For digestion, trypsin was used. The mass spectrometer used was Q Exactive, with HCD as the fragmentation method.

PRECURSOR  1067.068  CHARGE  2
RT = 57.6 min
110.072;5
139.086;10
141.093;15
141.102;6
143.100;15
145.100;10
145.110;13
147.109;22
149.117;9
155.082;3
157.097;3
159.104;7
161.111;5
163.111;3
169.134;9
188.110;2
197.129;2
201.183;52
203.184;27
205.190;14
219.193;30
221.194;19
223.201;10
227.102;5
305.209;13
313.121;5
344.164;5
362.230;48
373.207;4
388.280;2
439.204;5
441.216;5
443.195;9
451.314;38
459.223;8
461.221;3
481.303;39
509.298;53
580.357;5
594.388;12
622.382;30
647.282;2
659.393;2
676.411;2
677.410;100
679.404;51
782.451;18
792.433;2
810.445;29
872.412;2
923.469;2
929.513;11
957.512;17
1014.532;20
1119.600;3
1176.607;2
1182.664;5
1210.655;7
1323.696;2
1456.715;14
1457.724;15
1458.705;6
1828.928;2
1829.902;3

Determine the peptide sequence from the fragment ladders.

The 2+ precursor ion, m/z 1067.068, has neutral mass 2132.121 Da.

From a start of water plus a proton (19.018), the y ions read from the C-terminal end:
y1 451.314: +432.296 = K(+304.21)
y2 580.357: +129.043 = E
y3 677.410: +97.053 = P
y4 792.433: +115.023 = D
y5 923.469: +131.036 = M
y7 1119.600: +196.131 = a gap (could be P + V, in either order)
y8 1176.607: +57.007 = G
From: last y ion; to: whole peptide (MH+); difference: 956.52 = a stretch that the mass alone does not identify

The b series goes from the N-terminus, and its starting value is a proton (1.007):
b1 362.230: +361.223 = G with the terminal +304.21
b2 509.298: +147.068 = F
b3 622.382: +113.084 = L/I
b4 679.404: +57.022 = G
b5 810.445: +131.041 = M
b6 957.512: +147.067 = F
b7 1014.532: +57.020 = G
b9 1210.655: +196.123 = a gap (could be P + V, in either order)
b11 1456.715: +246.060 = a gap (could be D + M, in either order)
From the last b ion up to MH+ less water: 658.40 = a stretch that the mass alone does not identify

Sequence with mass gaps: [+304.2054]-GFLGMFG[196.123]MDPEK[+304.2054]. L stands for leucine or isoleucine, which have the same mass.

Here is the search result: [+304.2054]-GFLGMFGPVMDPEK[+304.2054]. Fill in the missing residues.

PV weighs 196.121, for the gap of 196.123.
Whole peptide: calculated 2132.126 Da, measured 2132.121.

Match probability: 99%
Fragment annotation:
int GP	155.08
int PV-28	169.13
int PV	197.13
int PE	227.10
cleaved tag	305.21
b1	362.23
int PVMD	443.20
y1	451.31
a2	481.30
b2	509.30
y2	580.36
a3	594.39
b3	622.38
y3-18	659.39
y3	677.41
b4	679.40
a5	782.45
y4	792.43
b5	810.45
y5	923.47
a6	929.51
b6	957.51
b7	1014.53
y7	1119.60
y8	1176.61
a9	1182.66
b9	1210.66
y9	1323.70
b11	1456.72
b11+i	1457.72